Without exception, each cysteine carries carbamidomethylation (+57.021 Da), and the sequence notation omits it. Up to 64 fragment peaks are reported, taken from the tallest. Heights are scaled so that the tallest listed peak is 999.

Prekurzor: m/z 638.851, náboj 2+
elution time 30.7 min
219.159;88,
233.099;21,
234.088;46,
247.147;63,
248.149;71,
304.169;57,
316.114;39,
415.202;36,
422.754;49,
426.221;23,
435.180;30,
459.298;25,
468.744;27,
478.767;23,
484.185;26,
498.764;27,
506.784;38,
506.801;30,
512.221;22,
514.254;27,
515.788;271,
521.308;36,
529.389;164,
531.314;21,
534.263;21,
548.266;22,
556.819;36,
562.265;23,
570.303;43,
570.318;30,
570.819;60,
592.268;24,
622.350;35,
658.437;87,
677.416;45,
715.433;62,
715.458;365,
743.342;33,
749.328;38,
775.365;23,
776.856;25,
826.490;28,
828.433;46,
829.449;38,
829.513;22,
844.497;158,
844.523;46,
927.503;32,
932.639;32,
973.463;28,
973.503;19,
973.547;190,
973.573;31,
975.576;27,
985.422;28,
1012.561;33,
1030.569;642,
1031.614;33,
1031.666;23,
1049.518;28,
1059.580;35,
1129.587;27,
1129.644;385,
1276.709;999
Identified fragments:
529.389  y4
658.437  y5
715.458  y6
844.497  y7
422.754  y7++
973.547  y8
1030.569  y9
515.788  y9++
1129.644  y10
247.147  b2
304.169  b3
562.265  b5
826.490  y7-H2O
478.767  y8-NH3++
1012.561  y9-H2O
506.784  y9-H2O++
556.819  y10-NH3++
415.202  b4-H2O
534.263  a5
1276.709  precursor
Peptide call: FVGEEGEKLLR
Estimated probability: 99%
Modified residues: none | Calculated mass: 1275.6823 Da | Explained intensity: 71% | Backbone bonds with an ion: 7 of 10 | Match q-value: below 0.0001 | Precursor neutral mass: 1275.687 Da

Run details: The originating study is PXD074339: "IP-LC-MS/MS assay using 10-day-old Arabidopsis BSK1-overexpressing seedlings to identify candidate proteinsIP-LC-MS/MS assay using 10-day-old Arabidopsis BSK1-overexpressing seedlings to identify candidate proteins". The specimen is from Arabidopsis thaliana. Seedling proteins extracted in sucrose/Tris buffer, anti-GFP magnetic bead immunoprecipitation, DTT reduction, iodoacetamide alkylation, trypsin digestion; Easy-nLC 1200 coupled to timsTOF Pro LC-MS/MS. Conditions of this sample: material: seedlings; time: 10 days; extract: anti-GFP immunoprecipitation. Protein digestion was performed with trypsin. Run on timsTOF Pro, fragmented with CID.